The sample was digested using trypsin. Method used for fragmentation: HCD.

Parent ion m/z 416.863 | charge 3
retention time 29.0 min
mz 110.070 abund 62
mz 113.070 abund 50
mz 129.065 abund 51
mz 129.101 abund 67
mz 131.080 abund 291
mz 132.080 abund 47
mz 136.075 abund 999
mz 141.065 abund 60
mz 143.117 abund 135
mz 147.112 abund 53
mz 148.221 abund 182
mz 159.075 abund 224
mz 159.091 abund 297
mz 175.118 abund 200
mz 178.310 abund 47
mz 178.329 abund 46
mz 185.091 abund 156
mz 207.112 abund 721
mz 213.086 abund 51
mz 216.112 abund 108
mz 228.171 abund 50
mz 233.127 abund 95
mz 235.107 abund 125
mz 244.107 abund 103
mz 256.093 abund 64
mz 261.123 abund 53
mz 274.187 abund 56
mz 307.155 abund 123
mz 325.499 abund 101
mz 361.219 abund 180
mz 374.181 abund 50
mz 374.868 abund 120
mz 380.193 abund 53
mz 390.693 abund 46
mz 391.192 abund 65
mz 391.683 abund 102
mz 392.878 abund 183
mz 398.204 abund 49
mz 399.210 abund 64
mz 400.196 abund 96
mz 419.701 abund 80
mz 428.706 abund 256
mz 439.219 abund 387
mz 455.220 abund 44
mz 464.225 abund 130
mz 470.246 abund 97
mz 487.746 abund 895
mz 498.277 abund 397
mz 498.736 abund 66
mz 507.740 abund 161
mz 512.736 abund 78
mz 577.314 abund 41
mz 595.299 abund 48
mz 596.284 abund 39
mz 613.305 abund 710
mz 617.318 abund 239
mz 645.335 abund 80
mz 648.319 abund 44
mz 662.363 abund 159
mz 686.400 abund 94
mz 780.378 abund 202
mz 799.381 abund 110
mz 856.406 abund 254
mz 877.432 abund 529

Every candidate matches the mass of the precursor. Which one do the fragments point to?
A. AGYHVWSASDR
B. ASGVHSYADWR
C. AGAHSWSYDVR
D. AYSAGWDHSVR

The peptide is AYSAGWDHSVR (D).

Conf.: high
Fragment ions: {"110.070": "immonium H", "129.065": "internal AG", "131.080": "internal SA-28", "136.075": "immonium Y", "141.065": "internal SA-18", "159.075": "internal SA", "159.091": "immonium W", "175.118": "y1", "207.112": "a2", "216.112": "internal GW-28", "235.107": "b2", "244.107": "internal GW", "274.187": "y2", "307.155": "y5(2+)", "361.219": "y3", "391.192": "y6-18(2+)", "391.683": "y6-17(2+)", "400.196": "y6(2+)", "419.701": "y7-18(2+)", "428.706": "y7(2+)", "455.220": "y8-18(2+)", "464.225": "y8(2+)", "498.277": "y4", "498.736": "y9-18(2+)", "507.740": "y9(2+)", "595.299": "y5-18", "596.284": "y5-17", "613.305": "y5", "799.381": "y6", "856.406": "y7"}